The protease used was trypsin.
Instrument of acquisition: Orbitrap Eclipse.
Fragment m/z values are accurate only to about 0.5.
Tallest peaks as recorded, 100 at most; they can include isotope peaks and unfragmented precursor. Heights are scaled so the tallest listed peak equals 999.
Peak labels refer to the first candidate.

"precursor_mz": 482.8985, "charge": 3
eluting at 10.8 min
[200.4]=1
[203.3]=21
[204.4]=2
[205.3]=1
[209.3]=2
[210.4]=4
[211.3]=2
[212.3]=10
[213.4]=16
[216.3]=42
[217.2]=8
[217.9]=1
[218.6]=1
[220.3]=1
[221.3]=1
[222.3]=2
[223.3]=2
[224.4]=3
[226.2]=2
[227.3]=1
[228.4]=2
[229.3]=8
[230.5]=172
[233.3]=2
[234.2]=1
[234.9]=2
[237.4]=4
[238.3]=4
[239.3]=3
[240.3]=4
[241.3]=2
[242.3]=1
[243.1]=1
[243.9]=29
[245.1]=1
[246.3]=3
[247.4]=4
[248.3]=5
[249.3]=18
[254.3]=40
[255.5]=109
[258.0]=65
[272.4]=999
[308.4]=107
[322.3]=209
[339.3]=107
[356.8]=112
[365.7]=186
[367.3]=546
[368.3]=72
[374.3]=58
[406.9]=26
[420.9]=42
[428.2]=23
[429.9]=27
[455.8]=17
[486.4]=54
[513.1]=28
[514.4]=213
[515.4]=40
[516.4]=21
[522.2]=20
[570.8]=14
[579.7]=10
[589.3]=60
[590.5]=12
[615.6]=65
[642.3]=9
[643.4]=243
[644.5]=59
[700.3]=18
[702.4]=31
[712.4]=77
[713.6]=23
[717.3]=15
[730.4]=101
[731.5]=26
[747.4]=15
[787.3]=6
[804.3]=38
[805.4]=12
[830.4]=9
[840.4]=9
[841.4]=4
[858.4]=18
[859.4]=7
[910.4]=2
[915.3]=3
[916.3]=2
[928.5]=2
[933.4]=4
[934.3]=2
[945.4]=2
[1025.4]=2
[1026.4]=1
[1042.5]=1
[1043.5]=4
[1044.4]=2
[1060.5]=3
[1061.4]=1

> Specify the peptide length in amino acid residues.
10 residues.

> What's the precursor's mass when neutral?
With 1.00728 as the proton mass, (m/z − 1.00728) × 3 = 1445.674 Da.

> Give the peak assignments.
- 272.4: y2
- 589.3: y5
- 804.3: y7
- 367.3: b1
- 514.4: b2
- 643.4: b3
- 322.3: b3++
- 730.4: b4
- 365.7: b4++
- 429.9: b5++
- 712.4: b4-H2O
- 356.8: b4-H2O++
- 420.9: b5-H2O++
- 339.3: a1
- 486.4: a2
- 368.3: b1 13C
- 515.4: b2 13C
- 644.5: b3 13C
- 713.6: b4-H2O 13C
- 731.5: b4 13C
- 805.4: y7 13C

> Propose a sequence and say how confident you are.
(+229.16)-HFESQSDDPR - 0.99

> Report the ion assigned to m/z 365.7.
Ion: b4++. m/z: 365.7. Corresponds to the first 4 residues (HFES), charge 2+.

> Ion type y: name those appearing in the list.
y2, y5 and y7.